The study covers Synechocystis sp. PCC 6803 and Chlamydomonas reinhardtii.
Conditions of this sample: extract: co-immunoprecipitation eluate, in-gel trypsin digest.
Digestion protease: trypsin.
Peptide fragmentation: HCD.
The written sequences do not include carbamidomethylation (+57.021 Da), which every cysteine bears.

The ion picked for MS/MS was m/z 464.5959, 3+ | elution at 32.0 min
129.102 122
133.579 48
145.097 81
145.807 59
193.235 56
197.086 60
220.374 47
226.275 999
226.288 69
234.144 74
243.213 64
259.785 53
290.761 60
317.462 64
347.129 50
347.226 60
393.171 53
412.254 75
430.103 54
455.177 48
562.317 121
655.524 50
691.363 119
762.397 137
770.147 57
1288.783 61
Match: TKVTVTAESQLSK
Estimated probability: 0.90
Mods: none | Backbone bonds with an ion: 5 of 12 | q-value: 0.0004 | Protein match: Large ribosomal subunit protein eL22 (CHLRE_07g357850v5, A8JI94) | Location: 67-79 | Measured neutral mass: 1390.766 Da | Order not shown by the fragments: T1-T6, S9-Q10, S12-K13
Assigned peaks:
129.10 y1-H2O
234.14 y2
347.23 y3
412.25 b4-H2O
562.32 y5
691.36 y6
762.40 y7